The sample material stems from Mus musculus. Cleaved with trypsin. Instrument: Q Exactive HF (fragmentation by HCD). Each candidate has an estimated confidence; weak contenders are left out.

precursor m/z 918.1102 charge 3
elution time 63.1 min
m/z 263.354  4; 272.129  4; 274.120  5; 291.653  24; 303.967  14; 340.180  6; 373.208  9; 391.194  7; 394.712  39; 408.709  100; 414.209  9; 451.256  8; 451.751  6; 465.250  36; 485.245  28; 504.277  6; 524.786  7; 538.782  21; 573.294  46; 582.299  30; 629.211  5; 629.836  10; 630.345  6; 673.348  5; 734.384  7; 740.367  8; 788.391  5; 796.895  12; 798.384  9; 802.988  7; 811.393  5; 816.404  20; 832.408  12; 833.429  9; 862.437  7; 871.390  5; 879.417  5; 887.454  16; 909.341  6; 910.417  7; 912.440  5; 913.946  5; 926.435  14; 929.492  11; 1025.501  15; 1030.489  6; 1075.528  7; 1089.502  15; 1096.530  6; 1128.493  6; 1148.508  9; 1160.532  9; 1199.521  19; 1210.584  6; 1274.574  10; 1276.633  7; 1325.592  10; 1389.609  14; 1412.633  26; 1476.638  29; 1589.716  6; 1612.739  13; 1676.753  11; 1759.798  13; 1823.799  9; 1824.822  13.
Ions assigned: 391.194 [y3 +TDR], 504.277 [y4 +L], 798.384 [y6 +FM[Oxidation]], 926.435 [y7 +Q], 1089.502 [y8 +Y], 1160.532 [y9 +A], 1274.574 [y10 +N], 1389.609 [y11 +D], 1476.638 [y12 +S], 1589.716 [y13 +I], 1676.753 [y14 +S], 1823.799 [y15 +F], 414.209 [b3 +RQE], 485.245 [b4 +A], 582.299 [b5 +P], 291.653 [b5^2+], 340.180 [b6^2+ +P], 816.404 [b7 +H], 408.709 [b7^2+], 929.492 [b8 +I], 465.250 [b8^2+], 538.782 [b9^2+ +F], 796.895 [b14^2+], 832.408 [b15^2+ +A], 913.946 [b16^2+ +Y], 734.384 [y6-CH4SO], 862.437 [y7-CH4SO], 1025.501 [y8-CH4SO], 1210.584 [y10-CH4SO], 1412.633 [y12-CH4SO], 573.294 [b10-H2O^2+], 629.836 [b11-H2O^2+], 673.348 [b12-H2O^2+], 788.391 [b14-NH3^2+], 912.440 [prec-NH3^3+]
Sequence: RQEAPPHIFSISDNAYQFM[Oxidation]LTDR, probability 99%
Formula: C121H182N34O38S; Error: +0.5 ppm; Intensity explained: 67%; Bonds covered: 17 of 22; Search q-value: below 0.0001